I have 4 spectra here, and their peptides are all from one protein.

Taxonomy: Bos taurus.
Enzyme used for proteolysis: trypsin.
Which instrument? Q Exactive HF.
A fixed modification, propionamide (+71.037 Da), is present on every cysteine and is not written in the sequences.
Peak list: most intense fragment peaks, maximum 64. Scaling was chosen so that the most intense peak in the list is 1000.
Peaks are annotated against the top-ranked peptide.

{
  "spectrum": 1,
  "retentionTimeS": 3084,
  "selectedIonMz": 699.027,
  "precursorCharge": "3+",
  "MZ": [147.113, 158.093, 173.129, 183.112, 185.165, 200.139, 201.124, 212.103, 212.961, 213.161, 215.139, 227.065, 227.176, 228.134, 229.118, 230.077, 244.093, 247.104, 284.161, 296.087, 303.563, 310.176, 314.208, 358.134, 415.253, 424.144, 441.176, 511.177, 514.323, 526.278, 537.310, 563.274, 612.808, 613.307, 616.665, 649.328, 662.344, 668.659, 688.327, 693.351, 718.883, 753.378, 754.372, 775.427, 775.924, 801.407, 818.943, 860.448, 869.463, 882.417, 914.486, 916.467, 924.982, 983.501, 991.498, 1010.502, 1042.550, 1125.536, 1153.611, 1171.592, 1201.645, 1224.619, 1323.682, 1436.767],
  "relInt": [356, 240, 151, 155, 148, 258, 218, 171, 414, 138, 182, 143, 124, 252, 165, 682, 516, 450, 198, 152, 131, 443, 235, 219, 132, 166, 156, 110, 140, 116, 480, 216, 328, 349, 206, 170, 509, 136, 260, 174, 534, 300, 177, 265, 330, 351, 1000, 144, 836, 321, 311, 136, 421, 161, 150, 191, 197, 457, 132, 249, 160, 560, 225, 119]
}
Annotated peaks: y1+ at 147.11 | y2+ at 310.18 | y4+ at 537.31 | y6+ at 753.38 | y7+ at 882.42 | y8+ at 1010.50 | y9+ at 1125.54 | y9++ at 563.27 | y10+ at 1224.62 | y10++ at 612.81 | y11+ at 1323.68 | y11++ at 662.34 | y12+ at 1436.77 | y12++ at 718.88 | y13++ at 775.43 | y14++ at 818.94 | y15++ at 869.46 | b3+ at 230.08 | b4+ at 358.13 | y15-H2O++ at 860.45 | y16-NH3++ at 924.98 | b5-H2O+ at 441.18 | b8-H2O+ at 754.37 | precursor-NH3+++ at 693.35 | internal SL-CO at 173.13 | internal SL-H2O at 183.11 | internal LV-CO at 185.17 | internal SL at 201.12 | internal LV at 213.16 | internal LL at 227.18 | internal DQ at 244.09 | internal SLL at 314.21 | internal TSLL at 415.25 | y10++ 13C at 613.31 | y13++ 13C at 775.92
Top hit: GGDQTSLLVVDKETDNIYK
Confidence: 0.90
Probable co-eluting peptide: NLEQILNGGESPK/2 at m/z 699.86, with b2+ at 228.13 | y7+ at 688.33 | y8+ at 801.41 | y10+ at 1042.55 | y11+ at 1171.59

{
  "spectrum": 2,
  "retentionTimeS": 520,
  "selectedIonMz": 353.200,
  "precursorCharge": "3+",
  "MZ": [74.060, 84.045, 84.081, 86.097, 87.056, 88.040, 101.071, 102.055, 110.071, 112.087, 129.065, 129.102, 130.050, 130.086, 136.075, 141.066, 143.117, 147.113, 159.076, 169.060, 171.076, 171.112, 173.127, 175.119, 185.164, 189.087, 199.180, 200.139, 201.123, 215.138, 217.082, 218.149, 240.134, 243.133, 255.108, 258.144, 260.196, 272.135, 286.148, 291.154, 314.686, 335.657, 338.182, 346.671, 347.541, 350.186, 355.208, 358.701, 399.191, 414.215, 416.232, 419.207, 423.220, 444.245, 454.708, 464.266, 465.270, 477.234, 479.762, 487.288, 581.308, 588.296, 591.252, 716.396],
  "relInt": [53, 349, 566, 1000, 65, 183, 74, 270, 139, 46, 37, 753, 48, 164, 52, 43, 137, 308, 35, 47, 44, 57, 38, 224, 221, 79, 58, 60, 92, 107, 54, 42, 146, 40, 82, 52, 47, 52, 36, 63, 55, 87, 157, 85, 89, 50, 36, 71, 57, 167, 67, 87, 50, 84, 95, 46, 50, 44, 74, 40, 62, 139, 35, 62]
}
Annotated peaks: y1+ at 147.11 | y1++ at 74.06 | y4+ at 444.25 | y6+ at 588.30 | y7+ at 716.40 | y7++ at 358.70 | y8++ at 423.22 | y9++ at 479.76 | y1-H2O+ at 129.10 | y1-NH3+ at 130.09 | y2-H2O+ at 258.14 | y7-NH3++ at 350.19 | y8-H2O++ at 414.22 | a2+ at 185.16 | immonium E-H2O at 84.05 | immonium K-NH3 at 84.08 | immonium L/I at 86.10 | immonium E at 102.06
Top hit: VIEKGSPAEK
Confidence: 0.99

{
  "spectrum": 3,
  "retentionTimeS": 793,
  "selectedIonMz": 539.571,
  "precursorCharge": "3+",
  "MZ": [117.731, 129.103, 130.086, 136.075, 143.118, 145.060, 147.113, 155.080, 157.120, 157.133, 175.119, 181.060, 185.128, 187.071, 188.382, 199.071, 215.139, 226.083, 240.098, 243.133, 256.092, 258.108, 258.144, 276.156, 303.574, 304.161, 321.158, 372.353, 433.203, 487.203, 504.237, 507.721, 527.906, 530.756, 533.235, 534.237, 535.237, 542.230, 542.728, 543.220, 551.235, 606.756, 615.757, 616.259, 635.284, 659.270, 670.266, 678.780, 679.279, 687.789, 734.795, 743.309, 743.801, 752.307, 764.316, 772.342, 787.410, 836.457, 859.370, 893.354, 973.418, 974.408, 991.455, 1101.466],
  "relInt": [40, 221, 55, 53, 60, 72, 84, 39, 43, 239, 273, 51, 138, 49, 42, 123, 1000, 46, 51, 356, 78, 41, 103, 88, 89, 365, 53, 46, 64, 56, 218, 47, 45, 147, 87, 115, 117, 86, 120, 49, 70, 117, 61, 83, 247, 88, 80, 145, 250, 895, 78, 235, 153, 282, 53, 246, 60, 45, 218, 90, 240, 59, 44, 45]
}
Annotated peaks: y1+ at 175.12 | y2+ at 304.16 | y3+ at 433.20 | y4+ at 504.24 | y5+ at 635.28 | y6+ at 772.34 | y7+ at 859.37 | y8+ at 973.42 | y8++ at 487.20 | y9+ at 1101.47 | y9++ at 551.24 | y10++ at 615.76 | y11++ at 659.27 | y12++ at 687.79 | y13++ at 752.31 | b2+ at 243.13 | y9-H2O++ at 542.23 | y9-NH3++ at 542.73 | y10-H2O++ at 606.76 | y12-H2O++ at 678.78 | y12-NH3++ at 679.28 | y13-H2O++ at 743.31 | y13-NH3++ at 743.80 | a2+ at 215.14 | internal GS at 145.06 | internal EG at 187.07 | internal EQ-H2O at 240.10 | internal EQ at 258.11 | y10++ 13C at 616.26
Top hit: LEGSEQNSHMAEER
Confidence: 0.99

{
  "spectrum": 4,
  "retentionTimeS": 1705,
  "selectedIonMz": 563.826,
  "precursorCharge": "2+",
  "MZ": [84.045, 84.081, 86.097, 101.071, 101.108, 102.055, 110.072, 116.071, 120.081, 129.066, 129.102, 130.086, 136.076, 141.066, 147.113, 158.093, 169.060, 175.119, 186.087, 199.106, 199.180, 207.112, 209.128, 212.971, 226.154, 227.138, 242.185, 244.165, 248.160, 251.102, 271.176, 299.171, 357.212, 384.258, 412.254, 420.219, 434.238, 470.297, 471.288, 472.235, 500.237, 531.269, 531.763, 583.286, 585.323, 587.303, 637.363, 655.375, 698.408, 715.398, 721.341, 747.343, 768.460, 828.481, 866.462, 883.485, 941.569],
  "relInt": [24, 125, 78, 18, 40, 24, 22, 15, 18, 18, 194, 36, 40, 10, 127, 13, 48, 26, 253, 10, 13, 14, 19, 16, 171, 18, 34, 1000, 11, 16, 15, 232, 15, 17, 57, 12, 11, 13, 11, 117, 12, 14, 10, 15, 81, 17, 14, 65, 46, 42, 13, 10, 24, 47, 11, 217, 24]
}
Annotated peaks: y1+ at 147.11 | y2+ at 244.17 | y5+ at 587.30 | y6+ at 715.40 | y7+ at 828.48 | y8+ at 941.57 | y8++ at 471.29 | b2+ at 186.09 | b3+ at 299.17 | b4+ at 412.25 | b6+ at 655.38 | b7+ at 768.46 | b8+ at 883.49 | y1-H2O+ at 129.10 | y1-NH3+ at 130.09 | y2-H2O+ at 226.15 | y2-NH3+ at 227.14 | b2-NH3+ at 169.06 | b6-H2O+ at 637.36 | b8-NH3+ at 866.46 | a2+ at 158.09 | a3+ at 271.18 | a4+ at 384.26 | internal IK at 242.19 | internal IKD at 357.21 | internal IIKD at 470.30 | immonium Q-NH3 at 84.05 | immonium K-NH3 at 84.08 | immonium L/I at 86.10 | immonium Q at 101.07 | immonium K at 101.11
Top hit: GQIIKDIDPK
Confidence: 0.99

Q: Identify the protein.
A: Na(+)/H(+) exchange regulatory cofactor NHE-RF3 (PDZK1, Q3T0X8).

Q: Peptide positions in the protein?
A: VIEKGSPAEK (37-46), GQIIKDIDPK (264-273), GGDQTSLLVVDKETDNIYK (310-328), LEGSEQNSHMAEER (488-501).

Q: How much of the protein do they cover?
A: 10% of the sequence (53 out of 520 residues).